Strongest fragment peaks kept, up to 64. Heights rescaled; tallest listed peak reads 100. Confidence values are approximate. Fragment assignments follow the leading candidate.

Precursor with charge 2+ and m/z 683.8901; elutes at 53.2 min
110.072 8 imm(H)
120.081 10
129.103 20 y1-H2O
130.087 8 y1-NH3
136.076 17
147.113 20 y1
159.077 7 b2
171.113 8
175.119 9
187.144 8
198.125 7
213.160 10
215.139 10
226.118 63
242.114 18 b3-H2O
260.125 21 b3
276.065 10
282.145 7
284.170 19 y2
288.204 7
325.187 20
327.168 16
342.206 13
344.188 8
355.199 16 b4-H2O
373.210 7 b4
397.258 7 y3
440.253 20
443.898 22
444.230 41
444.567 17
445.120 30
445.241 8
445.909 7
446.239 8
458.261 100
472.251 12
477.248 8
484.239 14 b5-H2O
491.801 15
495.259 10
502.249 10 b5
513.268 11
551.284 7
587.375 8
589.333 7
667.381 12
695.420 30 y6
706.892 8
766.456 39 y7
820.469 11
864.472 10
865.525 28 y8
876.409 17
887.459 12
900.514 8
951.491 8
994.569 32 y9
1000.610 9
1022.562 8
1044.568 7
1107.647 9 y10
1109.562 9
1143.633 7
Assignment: SATLEVAGQLIHK
Estimated confidence: very strong
Competing matches: none
Formula: C60H103N17O19 | Monoisotopic mass: 1365.7616 Da | Bond coverage: 9 of 12 | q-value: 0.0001 | Order not fixed by the main ion series: S1-A2, G8-L10

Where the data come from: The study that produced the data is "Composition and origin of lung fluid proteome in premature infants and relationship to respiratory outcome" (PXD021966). Origin (species): Homo sapiens. Experimental condition: material: tracheal aspirate; clinical group: intubated premature infant with lung injury. The proteins had been digested by trypsin. The spectra come from Q Exactive, and fragmentation was by HCD.